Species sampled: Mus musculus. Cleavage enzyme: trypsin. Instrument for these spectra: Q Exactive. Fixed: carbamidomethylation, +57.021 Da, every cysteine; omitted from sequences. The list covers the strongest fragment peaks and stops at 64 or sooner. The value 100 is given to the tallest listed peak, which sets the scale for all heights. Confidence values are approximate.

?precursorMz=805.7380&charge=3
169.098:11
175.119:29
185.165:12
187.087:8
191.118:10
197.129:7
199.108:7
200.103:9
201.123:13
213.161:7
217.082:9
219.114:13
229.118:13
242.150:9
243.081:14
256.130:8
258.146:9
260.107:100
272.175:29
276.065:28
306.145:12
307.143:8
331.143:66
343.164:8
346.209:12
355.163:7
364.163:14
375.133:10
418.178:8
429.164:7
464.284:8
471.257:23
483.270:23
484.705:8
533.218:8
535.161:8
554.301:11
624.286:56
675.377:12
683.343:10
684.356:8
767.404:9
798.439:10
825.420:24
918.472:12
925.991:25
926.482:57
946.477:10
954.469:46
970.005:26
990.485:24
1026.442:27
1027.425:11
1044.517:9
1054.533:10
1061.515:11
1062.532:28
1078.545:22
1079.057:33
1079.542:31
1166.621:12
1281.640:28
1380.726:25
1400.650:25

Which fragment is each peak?
- 346.209: y3
- 483.270: y4
- 554.301: y5
- 683.343: y6
- 825.420: y8
- 954.469: y9
- 1166.621: y11
- 1281.640: y12
- 1380.726: y13
- 798.439: y15 2+
- 925.991: y18 2+
- 1078.545: y21 2+
- 260.107: b2
- 331.143: b3
- 258.146: y2-NH3
- 243.081: b2-NH3
- 256.130: int SPA
- 306.145: int AFS
- 343.164: int SPAS
- 471.257: int PASSK

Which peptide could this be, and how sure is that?
MQAFSPASSKVDLVEAAEAHAQK
Certainty: 0.99
Probable co-eluting peptide: CDVCKEGFYDLSAEDPYGCK, charge 3, m/z 805.00; its peaks: b2 276.065, y2 307.143, y3 364.163, b3 375.133, b4 535.161, y5 624.286